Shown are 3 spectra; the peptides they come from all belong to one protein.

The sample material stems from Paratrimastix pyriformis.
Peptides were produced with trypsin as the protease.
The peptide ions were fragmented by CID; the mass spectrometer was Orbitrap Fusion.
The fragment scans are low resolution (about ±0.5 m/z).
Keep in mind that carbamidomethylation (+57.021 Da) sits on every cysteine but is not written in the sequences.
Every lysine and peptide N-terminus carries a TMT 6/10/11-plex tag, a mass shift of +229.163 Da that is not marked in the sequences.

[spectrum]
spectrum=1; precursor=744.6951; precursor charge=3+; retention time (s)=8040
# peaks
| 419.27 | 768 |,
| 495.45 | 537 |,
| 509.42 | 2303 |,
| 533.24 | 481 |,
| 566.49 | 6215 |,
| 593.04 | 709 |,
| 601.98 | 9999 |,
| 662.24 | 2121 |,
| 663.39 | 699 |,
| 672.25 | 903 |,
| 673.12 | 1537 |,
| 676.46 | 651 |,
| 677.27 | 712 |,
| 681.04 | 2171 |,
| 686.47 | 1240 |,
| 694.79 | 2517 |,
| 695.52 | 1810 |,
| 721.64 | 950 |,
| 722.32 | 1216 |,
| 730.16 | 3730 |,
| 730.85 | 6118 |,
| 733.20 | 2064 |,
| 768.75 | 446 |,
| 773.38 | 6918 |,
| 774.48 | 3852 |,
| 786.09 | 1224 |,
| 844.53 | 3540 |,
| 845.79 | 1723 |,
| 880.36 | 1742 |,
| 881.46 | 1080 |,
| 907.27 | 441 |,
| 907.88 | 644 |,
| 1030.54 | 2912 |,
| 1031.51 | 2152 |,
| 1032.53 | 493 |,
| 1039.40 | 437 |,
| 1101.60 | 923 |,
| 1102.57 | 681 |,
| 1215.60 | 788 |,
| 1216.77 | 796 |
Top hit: MWDFAHNAWAPAADIMR
Conf.: 99%
Ion assignments: [(419.27, "y3"), (509.42, "b6 2+"), (566.49, "b7 2+"), (601.98, "b8 2+"), (662.24, "b3"), (663.39, "b3 M+1"), (676.46, "y6"), (677.27, "y12 2+"), (694.79, "b9 2+"), (721.64, "b10-H2O 2+"), (730.16, "b10 2+"), (773.38, "y7"), (774.48, "y7 M+1"), (786.09, "y14 2+"), (844.53, "y8"), (880.36, "b5"), (881.46, "b5 M+1"), (907.88, "b14 2+"), (1030.54, "y9"), (1031.51, "y9 M+1"), (1101.60, "y10"), (1102.57, "y10 M+1"), (1215.60, "y11")]

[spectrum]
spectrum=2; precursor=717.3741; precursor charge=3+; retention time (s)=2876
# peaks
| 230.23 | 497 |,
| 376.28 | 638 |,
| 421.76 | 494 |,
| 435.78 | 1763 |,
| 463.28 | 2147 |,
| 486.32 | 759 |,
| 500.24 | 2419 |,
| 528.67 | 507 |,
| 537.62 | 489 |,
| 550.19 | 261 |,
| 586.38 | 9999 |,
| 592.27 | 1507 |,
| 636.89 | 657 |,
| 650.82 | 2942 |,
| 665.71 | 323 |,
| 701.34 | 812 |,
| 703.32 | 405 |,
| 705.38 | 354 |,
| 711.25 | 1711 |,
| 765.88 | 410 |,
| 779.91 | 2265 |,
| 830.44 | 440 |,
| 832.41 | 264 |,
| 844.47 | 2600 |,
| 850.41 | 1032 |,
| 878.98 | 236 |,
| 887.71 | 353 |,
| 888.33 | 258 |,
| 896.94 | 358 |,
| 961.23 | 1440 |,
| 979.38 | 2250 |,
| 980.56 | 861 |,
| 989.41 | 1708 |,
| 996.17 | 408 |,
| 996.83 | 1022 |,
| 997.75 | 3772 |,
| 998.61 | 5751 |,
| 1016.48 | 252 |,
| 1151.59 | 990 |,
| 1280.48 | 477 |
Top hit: KGPEEGDEEEESK
Conf.: 99%
Ion assignments: [(376.28, "y1"), (435.78, "b4 2+"), (463.28, "y2"), (500.24, "b5 2+"), (528.67, "b6 2+"), (586.38, "b7 2+"), (592.27, "y3"), (650.82, "b8 2+"), (703.32, "y4-H2O"), (705.38, "y10 2+"), (711.25, "parent-H2O 3+"), (779.91, "b10 2+"), (832.41, "y5-H2O"), (844.47, "b11 2+"), (850.41, "y5"), (878.98, "b12-H2O 2+"), (979.38, "y6"), (980.56, "y6 M+1"), (1151.59, "y8"), (1280.48, "y9")]

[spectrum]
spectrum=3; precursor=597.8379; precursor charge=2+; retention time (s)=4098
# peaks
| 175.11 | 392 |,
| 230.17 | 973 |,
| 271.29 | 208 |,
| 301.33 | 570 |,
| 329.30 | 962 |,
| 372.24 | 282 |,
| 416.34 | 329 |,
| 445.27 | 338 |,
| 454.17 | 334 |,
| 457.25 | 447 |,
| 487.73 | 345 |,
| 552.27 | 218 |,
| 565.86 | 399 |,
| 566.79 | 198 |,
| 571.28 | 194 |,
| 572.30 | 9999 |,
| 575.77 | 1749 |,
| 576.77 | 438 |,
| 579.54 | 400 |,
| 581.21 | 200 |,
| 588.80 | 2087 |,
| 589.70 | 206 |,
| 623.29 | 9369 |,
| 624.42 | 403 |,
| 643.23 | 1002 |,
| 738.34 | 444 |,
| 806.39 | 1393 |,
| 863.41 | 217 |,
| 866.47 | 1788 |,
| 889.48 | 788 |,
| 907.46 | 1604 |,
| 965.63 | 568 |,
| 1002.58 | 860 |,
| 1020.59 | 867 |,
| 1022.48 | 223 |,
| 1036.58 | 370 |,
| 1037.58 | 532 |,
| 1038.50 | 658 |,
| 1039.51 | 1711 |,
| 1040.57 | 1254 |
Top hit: VQDAYTIR
Conf.: 99%
Ion assignments: [(175.11, "y1"), (271.29, "y2-NH3"), (301.33, "a1"), (329.30, "b1"), (372.24, "y3-NH3"), (457.25, "b2"), (552.27, "y4"), (572.30, "b3"), (588.80, "parent-H2O 2+"), (623.29, "y5"), (624.42, "y5 M+1"), (643.23, "b4"), (738.34, "y6"), (806.39, "b5"), (866.47, "y7"), (889.48, "b6-H2O"), (907.46, "b6"), (1002.58, "b7-H2O"), (1020.59, "b7")]

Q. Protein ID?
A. Histidine ammonia-lyase (PAPYR_117, A0ABQ8UWS1).

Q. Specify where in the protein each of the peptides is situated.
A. MWDFAHNAWAPAADIMR (169-185), VQDAYTIR (284-291), KGPEEGDEEEESK (571-583).

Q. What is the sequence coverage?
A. 4% of the protein: 38 of 1063 residues.